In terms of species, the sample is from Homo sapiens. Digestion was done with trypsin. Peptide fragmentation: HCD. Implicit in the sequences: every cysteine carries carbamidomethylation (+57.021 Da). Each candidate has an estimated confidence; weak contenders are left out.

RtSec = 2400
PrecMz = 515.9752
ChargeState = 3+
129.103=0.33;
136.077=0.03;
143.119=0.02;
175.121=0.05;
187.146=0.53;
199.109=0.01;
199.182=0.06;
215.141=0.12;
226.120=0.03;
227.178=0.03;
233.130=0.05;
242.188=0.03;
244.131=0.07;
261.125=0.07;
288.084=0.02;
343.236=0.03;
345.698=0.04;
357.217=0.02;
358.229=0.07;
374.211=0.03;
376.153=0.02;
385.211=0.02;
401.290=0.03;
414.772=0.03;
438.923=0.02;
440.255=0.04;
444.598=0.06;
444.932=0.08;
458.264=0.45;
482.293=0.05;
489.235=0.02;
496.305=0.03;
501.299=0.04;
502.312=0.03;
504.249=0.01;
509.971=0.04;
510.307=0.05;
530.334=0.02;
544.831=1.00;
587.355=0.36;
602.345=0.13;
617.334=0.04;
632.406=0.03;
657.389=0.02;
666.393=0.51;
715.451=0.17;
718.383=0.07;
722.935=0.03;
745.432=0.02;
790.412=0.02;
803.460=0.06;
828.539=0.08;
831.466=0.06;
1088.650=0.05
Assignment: TLKDPYLKGELLR
Confidence: firm, 99%
PTMs: none
Calculated mass: 1544.8926 Da
Error: +7.2 ppm
Matched intensity: 86%
Source protein: Nuclear RNA export factor 2 (NXF2, Q9GZY0)
Species: Homo sapiens
Neutral mass: 1544.904 Da
Stretches of unproven order: none
Matched peaks: immonium Y (136.077), y1 (175.121), a2 (187.146), internal-LL-CO (199.182), b2 (215.141), internal-LL (227.178), internal-PY-CO (233.130), internal-LK (242.188), internal-KD (244.131), internal-PY (261.125), b3 (343.236), internal-LKD (357.217), y6++ (358.229), internal-PYL (374.211), internal-DPY (376.153), y3 (401.290), y7++ (414.772), b4-H2O (440.255), y11+++ (444.598), y11+++ M+1 (444.932), b4 (458.264), y12+++ (482.293), internal-DPYL (489.235), y8++ (496.305), internal-KDPY (504.249), parent-H2O+++ (509.971), parent-H2O+++ M+1 (510.307), y4 (530.334), y9++ (544.831), y5 (587.355), y10++ (602.345), y11-H2O++ (657.389), y11++ (666.393), y6 (715.451), b6 (718.383), y12++ (722.935), y7 (828.539), b7 (831.466), y9 (1088.650)